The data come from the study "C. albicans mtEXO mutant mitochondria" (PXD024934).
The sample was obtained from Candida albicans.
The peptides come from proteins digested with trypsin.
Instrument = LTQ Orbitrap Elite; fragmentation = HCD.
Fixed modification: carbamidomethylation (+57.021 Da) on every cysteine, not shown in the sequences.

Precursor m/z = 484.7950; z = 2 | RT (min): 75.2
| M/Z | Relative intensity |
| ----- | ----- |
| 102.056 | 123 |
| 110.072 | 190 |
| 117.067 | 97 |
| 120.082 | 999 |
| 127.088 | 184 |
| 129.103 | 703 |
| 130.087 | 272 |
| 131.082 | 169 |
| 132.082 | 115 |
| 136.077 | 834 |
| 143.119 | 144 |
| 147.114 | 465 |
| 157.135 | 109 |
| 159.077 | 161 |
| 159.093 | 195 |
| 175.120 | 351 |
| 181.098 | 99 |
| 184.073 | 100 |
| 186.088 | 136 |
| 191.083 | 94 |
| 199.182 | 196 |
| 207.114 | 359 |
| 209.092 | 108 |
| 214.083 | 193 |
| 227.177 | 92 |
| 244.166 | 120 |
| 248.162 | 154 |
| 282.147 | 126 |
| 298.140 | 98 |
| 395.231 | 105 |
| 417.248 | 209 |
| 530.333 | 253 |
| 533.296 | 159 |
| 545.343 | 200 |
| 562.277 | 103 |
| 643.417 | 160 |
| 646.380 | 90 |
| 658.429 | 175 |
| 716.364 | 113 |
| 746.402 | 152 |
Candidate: EPVLILER - fairly high
Modified residues: none
Formula: C44H77N11O13
Monoisotopic mass: 967.5702 Da
Source protein: Pentafunctional AROM polypeptide (ARO1, Q5AME2)
Taxon: Candida albicans
Observed mass: 967.575 Da
Assignments:
- 175.120: y1
- 530.333: y4
- 417.248: y3
- 643.417: y5
- 102.056: a1
- 209.092: b2-H2O